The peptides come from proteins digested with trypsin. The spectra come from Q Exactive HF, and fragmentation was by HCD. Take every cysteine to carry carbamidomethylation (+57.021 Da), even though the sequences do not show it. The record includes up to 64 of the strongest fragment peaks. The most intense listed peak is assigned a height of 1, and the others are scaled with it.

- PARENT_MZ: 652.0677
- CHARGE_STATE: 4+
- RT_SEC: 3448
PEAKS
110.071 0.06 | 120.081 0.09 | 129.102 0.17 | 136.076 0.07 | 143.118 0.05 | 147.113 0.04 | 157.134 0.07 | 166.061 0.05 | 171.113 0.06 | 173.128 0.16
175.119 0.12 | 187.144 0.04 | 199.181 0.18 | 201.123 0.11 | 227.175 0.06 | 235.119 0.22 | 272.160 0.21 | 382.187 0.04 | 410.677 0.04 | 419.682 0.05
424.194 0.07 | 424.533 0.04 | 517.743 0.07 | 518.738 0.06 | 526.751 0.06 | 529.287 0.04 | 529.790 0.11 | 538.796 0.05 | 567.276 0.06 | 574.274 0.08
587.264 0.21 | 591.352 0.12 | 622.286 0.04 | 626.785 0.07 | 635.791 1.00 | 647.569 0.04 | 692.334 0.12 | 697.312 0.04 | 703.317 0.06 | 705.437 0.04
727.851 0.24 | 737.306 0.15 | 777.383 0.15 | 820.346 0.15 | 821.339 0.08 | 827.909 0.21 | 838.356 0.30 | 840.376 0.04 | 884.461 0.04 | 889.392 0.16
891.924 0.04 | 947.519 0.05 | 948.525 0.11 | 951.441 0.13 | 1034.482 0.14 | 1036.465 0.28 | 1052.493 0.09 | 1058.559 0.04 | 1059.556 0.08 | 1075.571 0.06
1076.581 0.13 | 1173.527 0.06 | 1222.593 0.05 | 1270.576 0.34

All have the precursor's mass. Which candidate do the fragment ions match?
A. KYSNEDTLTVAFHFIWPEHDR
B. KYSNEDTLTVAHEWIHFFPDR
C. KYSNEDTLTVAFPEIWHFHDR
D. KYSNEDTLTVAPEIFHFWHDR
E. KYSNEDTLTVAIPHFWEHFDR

It is E, KYSNEDTLTVAIPHFWEHFDR. The matched b and y ions number 14 for A, 14 for B, 15 for C, 14 for D and 24 for E.

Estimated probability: 99%
Fragment assignments: y1 175.119, y4 574.274, y5 703.317, y6 889.392, y7 1036.465, y7²⁺ 518.738, y8 1173.527, y8²⁺ 587.264, y9 1270.576, y9²⁺ 635.791, y9³⁺ 424.194, y10²⁺ 692.334, y11²⁺ 727.851, y12²⁺ 777.383, y13²⁺ 827.909, y14²⁺ 884.461, b5 622.286, b6 737.306, b7 838.356, b7²⁺ 419.682, b8 951.441, b9 1052.493, b9²⁺ 526.751, b11 1222.593, y9-H2O²⁺ 626.785, b7-H2O 820.346, b7-NH3 821.339, b7-H2O²⁺ 410.677, b9-H2O 1034.482, b9-H2O²⁺ 517.743, b10-H2O²⁺ 567.276, parent-H2O⁴⁺ 647.569, VA-CO internal 143.118, VA internal 171.113, TV-CO internal 173.128, TV internal 201.123, PH internal 235.119, TVA internal 272.160, PHF internal 382.187, PHFWE internal 697.312, imm(H) 110.071, imm(F) 120.081, imm(Y) 136.076